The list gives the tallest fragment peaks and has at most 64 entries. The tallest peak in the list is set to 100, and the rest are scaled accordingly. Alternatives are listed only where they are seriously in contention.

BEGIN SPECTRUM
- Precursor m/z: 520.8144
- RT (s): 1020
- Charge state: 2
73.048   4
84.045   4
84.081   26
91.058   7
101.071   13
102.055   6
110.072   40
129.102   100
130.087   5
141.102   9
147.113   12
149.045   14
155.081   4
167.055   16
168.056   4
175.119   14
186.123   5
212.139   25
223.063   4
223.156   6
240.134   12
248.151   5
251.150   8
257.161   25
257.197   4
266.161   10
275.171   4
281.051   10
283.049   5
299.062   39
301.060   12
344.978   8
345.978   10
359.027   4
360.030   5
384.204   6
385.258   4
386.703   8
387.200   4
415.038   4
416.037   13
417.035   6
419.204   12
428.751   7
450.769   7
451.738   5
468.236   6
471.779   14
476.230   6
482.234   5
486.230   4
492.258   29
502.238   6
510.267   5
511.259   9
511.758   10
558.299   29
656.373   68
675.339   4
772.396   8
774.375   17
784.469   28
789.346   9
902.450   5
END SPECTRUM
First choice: [Carbamidomethyl]-AKKPAAAAGAK
Estimated confidence: 0.25
Not ruled out: AK[Carbamidomethyl]KPAAAAGAK, 0.15
The peaks do not settle the modification site.
Observed mass: 1039.614 Da
Assignments, taking the likeliest candidate:
  84.081 imm. K-NH3
  101.071 a1
  129.102 y1-H2O
  130.087 y1-NH3
  147.113 y1
  240.134 b2-NH3
  257.161 b2
  275.171 y3
  385.258 b3
  656.373 y8
  784.469 y9

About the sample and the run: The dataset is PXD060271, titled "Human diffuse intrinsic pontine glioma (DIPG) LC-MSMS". Origin (species): Homo sapiens. The peptides result from digestion with trypsin. Spectra were acquired by HCD fragmentation; the instrument was Q Exactive HF.